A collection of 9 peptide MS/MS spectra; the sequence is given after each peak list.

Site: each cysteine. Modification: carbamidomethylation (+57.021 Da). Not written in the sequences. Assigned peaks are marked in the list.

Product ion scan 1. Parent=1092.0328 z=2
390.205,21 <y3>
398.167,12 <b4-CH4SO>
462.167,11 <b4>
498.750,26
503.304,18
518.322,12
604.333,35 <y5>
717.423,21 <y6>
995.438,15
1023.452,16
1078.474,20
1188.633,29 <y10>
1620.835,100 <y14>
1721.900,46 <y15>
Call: M[Oxidation]ANETGLDFTEQIITLENK [strong, 90%]
Matched intensity: 72%
Precursor neutral mass: 2182.051 Da

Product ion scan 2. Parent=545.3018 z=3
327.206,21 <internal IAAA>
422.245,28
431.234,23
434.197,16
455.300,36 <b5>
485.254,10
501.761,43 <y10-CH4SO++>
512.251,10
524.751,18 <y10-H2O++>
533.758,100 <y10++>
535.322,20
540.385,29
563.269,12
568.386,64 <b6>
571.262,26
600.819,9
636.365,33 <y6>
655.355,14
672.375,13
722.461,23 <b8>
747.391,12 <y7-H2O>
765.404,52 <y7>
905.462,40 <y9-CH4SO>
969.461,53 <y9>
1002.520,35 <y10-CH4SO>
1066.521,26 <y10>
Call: KIAAALPGM[Oxidation]ETLSSTK [strong, 90%]
Matched intensity: 72%
Precursor neutral mass: 1632.884 Da

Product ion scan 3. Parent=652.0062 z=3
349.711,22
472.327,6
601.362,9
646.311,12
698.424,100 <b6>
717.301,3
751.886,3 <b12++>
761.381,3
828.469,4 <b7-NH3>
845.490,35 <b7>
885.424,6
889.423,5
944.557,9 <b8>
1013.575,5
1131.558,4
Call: AKRTIQFVDWCPTGFK [strong, 90%]
Matched intensity: 67%
Precursor neutral mass: 1952.997 Da

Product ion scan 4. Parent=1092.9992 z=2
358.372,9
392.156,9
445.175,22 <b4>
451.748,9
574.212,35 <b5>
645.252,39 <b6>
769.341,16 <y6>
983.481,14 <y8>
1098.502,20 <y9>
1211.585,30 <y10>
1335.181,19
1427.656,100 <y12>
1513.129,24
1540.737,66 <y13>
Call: [Gln->pyro-Glu]-QAFDEAISELDTLNEESYK [strong, 90%]
Matched intensity: 83%
Precursor neutral mass: 2183.984 Da

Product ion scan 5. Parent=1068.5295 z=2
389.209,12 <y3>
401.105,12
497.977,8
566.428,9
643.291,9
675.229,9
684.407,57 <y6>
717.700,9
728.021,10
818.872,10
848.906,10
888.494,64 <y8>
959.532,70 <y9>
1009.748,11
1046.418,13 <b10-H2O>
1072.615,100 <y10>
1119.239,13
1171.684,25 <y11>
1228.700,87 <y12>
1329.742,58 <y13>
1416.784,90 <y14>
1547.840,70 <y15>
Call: GLEECMSTGVLAGFPVVDVR [very strong, 99%]
Matched intensity: 86%
Precursor neutral mass: 2135.044 Da

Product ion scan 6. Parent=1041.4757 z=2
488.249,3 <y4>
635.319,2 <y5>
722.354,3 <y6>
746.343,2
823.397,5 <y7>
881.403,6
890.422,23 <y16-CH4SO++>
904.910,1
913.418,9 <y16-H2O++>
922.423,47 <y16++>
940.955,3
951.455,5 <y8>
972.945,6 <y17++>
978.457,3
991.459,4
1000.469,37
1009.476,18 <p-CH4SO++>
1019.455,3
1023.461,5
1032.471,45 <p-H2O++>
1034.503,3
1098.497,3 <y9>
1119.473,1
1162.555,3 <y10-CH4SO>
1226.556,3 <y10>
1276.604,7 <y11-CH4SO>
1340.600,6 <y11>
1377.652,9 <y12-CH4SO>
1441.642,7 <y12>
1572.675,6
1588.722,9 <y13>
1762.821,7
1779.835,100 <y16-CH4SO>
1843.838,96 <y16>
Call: HTPGTFTNQM[Oxidation]QTSFSEPR [very strong, 99%]
Matched intensity: 84%
Precursor neutral mass: 2080.937 Da

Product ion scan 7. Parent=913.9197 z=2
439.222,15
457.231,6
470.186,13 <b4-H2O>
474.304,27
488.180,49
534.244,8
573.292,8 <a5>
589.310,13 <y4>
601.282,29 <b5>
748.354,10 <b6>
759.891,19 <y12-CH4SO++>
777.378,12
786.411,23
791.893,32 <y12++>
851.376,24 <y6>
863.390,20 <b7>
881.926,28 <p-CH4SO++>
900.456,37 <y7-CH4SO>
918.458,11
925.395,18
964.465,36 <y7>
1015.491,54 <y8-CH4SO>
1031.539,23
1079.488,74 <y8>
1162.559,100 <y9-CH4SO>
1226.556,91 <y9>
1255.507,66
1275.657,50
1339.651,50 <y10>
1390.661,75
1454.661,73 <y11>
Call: DEKDLFDIM[Oxidation]DDWLR [very strong, 99%]
Matched intensity: 65%
Protein: Photosystem II D2 protein (psbD, P56761)
Precursor neutral mass: 1825.825 Da

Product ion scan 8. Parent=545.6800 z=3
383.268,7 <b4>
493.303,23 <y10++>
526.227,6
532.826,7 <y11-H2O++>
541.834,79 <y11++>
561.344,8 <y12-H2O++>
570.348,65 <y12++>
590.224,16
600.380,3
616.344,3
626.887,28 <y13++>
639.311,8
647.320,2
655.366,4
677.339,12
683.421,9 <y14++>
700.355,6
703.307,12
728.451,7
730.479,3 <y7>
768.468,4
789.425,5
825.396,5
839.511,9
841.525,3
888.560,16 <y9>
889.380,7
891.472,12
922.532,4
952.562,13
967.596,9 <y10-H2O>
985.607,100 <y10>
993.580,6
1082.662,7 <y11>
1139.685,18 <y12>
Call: GVLLIGPPGTGKTLLAK [strong, 90%]
Matched intensity: 72%
Precursor neutral mass: 1634.018 Da

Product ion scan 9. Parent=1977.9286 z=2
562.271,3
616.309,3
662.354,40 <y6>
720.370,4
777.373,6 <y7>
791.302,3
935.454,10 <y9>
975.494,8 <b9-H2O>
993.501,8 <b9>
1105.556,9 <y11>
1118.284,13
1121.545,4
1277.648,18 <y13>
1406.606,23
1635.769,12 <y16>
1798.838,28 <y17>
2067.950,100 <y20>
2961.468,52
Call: YLGPFSVQTPSYLTGEFPGDYGWDTAGLSADPEAFAK [strong, 90%]
Matched intensity: 70%
Protein: Chlorophyll a-b binding protein 3, chloroplastic (LHCB3, Q9S7M0)
Precursor neutral mass: 3953.843 Da

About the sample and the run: Species sampled: Arabidopsis thaliana. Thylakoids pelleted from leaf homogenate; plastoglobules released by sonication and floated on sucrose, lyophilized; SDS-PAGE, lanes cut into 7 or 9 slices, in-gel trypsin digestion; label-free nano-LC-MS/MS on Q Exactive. Enzyme used for proteolysis: trypsin. Tandem mass spectra were obtained on Q Exactive.